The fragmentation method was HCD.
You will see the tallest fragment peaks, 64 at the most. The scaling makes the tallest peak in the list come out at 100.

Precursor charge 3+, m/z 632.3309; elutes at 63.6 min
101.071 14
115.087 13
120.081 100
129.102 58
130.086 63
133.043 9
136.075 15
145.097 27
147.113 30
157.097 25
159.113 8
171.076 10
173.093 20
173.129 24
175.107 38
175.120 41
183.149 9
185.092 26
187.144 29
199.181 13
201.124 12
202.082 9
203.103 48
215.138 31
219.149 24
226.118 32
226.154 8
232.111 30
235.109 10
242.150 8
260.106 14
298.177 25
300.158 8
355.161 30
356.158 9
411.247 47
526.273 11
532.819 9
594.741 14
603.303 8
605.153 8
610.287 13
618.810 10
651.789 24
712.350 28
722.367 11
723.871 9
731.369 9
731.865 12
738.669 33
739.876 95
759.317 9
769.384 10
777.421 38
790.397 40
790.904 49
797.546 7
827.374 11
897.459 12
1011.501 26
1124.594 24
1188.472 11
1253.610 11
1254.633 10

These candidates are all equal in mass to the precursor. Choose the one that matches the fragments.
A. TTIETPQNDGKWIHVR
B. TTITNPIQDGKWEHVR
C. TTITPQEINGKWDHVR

Chosen: C (TTITPQEINGKWDHVR). Matched b and y ions per candidate: 6 for A, 6 for B and 10 for C.

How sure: 99%
Ion assignments:
  739.876 y12(2+)
  790.904 y13(2+) M+1
  203.103 b2
  411.247 y3
  175.120 y1
  790.397 y13(2+)
  175.107 a2
  355.161 PQE internal
  712.350 y5
  1011.501 y8
  185.092 b2-18
  298.177 b3-18
  1124.594 y9
  101.071 immonium Q
  897.459 y7
  731.865 y12-17(2+) M+1
  526.273 y4
  618.810 y10-17(2+)
  731.369 y12-17(2+)